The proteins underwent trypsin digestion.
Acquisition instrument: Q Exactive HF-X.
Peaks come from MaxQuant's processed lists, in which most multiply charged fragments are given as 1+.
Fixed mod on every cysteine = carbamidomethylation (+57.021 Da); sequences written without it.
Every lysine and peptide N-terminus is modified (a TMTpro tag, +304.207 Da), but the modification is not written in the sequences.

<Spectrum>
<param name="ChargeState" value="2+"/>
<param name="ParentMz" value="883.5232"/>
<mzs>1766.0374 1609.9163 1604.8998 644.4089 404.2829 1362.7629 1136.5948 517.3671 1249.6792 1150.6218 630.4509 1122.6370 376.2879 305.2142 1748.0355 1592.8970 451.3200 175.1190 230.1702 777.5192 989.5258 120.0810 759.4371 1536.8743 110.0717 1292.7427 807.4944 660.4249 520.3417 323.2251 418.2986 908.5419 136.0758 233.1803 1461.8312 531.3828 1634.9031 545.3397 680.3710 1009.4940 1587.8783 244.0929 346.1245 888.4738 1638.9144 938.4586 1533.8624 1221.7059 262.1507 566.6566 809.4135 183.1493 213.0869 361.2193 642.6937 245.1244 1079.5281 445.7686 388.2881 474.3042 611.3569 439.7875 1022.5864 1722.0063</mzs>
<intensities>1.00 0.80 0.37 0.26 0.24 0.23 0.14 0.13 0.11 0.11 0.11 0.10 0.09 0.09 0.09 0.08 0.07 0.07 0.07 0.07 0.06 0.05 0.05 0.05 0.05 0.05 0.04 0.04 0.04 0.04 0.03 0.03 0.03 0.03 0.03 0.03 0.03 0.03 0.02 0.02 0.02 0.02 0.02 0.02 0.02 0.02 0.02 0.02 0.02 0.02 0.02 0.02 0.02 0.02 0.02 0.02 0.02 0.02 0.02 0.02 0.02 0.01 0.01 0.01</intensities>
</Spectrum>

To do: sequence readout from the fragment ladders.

Precursor m/z 883.5232, charge 2+, neutral mass 1765.032 Da.

Take water plus a proton (19.018) as the start and read the y series from the C-terminus:
y1 175.1190: +156.1012 = R
y2 262.1507: +87.0317 = S
y3 361.2193: +99.0686 = V
y4 474.3042: +113.0849 = L/I
y5 545.3397: +71.0355 = A
y6 644.4089: +99.0692 = V
y7 759.4371: +115.0282 = D
y8 888.4738: +129.0367 = E
y9 989.5258: +101.0520 = T
y10 1136.5948: +147.0690 = F
y11 1249.6792: +113.0844 = L/I
y12 1362.7629: +113.0837 = L/I
Last y ion to MH+: 403.28 = V with the terminal +304.21

b ladder, read from the N-terminal end, beginning with a proton (1.007):
b1 404.2829: +403.2756 = V with the terminal +304.21
b2 517.3671: +113.0842 = L/I
b3 630.4509: +113.0838 = L/I
b4 777.5192: +147.0683 = F
b 1122.6370: +345.1178 = residues left unassigned
b 1221.7059: +99.0689 = V
b 1292.7427: +71.0368 = A

The peptide VLLFTEDVALVSR is the match, with a theoretical mass of 1765.031 Da. These steps cannot tell L from I.

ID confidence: 99%
Annotated peaks:
| m/z | ion |
|---|---|
| 175.1190 | y1 |
| 262.1507 | y2 |
| 361.2193 | y3 |
| 474.3042 | y4 |
| 545.3397 | y5 |
| 644.4089 | y6 |
| 759.4371 | y7 |
| 888.4738 | y8 |
| 989.5258 | y9 |
| 1136.5948 | y10 |
| 1249.6792 | y11 |
| 1362.7629 | y12 |
| 404.2829 | b1 |
| 517.3671 | b2 |
| 630.4509 | b3 |
| 777.5192 | b4 |
| 1122.6370 | b7 |
| 1221.7059 | b8 |
| 1292.7427 | b9 |
| 245.1244 | y2-NH3 |
| 376.2879 | a1 |
| 1766.0374 | precursor |
| 346.1245 | internal-TED |
| 120.0810 | imm(F) |
| 305.2142 | whole tag |